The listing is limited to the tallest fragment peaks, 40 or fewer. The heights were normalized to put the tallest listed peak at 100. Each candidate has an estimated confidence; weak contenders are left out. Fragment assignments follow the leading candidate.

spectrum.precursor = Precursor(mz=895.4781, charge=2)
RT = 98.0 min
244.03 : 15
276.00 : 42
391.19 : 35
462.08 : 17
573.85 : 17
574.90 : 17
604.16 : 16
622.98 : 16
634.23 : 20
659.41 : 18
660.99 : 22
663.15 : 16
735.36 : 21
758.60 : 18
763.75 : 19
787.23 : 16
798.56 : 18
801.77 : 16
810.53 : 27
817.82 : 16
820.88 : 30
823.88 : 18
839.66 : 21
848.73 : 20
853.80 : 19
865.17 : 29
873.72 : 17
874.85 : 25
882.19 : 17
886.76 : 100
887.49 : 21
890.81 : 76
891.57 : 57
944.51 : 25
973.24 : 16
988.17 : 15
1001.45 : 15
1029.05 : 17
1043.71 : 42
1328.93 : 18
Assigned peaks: 244.03: b2, 276.00: y2, 391.19: y3 or b3, 462.08: b4, 634.23: b6, 886.76: parent-H2O 2+, 944.51: y9, 1043.71: y10
Best hit: [+43.0058]-EAFAGDIVALAGLKDTR (confidence 85%)
Formula: C78H128N22O26
Monoisotopic mass: 1788.9370 Da
Mass error: +2.6 ppm
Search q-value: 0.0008
Taxon: Methylorubrum extorquens
Neutral mass: 1788.942 Da
Order not shown by the fragments: E1-A2, F3-A4, G5-D6, A9-D15, T16-R17

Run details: Organism of origin: Methylorubrum extorquens PA1. Experimental condition: strain: PA1; material: bacterial cells; setting: in planta (Arabidopsis thaliana phyllosphere). enzyme=trypsin. Acquired on Orbitrap Fusion with HCD. Low-resolution MS/MS; allow 0.5 m/z on fragment masses.